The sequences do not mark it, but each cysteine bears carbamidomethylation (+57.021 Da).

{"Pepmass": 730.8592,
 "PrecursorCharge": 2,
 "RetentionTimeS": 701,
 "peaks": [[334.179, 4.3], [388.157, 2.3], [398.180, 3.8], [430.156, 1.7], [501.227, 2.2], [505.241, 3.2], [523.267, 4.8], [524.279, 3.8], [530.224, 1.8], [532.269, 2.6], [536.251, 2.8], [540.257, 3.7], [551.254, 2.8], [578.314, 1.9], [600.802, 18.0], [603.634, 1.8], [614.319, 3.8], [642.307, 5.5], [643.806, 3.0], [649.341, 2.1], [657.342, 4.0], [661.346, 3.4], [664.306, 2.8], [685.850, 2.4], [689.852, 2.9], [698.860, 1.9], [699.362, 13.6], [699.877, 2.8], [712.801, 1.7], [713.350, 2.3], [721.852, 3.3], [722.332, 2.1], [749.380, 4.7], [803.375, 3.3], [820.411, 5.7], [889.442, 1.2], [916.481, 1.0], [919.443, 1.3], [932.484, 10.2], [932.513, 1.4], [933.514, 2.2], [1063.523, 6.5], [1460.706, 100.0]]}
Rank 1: M(ox)LHMLASHYVSR - 99%
Chemical formula: C63H101N19O17S2
Calculated mass: 1459.7064 Da
Precursor error: -1.8 ppm
Explained intensity: 70%
Bond coverage: 9 of 11
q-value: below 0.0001
Taxon: Akkermansia muciniphila
Precursor neutral mass: 1459.704 Da
Ion assignments: int SHY 388.157, b3 398.180, y9-H2O++ 523.267, y4 524.279, y9++ 532.269, b5-CH4SO 578.314, y10++ 600.802, b5 642.307, b11++ 643.806, y11++ 657.342, y5 661.346, parent-CH4SO++ 698.860, b6 713.350, parent-H2O++ 721.852, b8-H2O 919.443, y8 932.484, y9 1063.523, parent 1460.706

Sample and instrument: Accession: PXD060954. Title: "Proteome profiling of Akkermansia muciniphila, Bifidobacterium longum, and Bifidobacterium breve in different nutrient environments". Origin (species): Akkermansia muciniphila ATCC BAA-835. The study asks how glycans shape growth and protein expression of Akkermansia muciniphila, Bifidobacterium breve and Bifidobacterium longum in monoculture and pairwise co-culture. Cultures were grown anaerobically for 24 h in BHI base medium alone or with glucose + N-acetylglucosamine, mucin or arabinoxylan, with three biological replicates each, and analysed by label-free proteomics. Conditions of this sample: strain: ATCC BAA-835; treatment: monoculture; medium: BHI base medium; material: cell pellet; time: 24 h. The proteins had been digested by trypsin. Spectra from timsTOF Pro.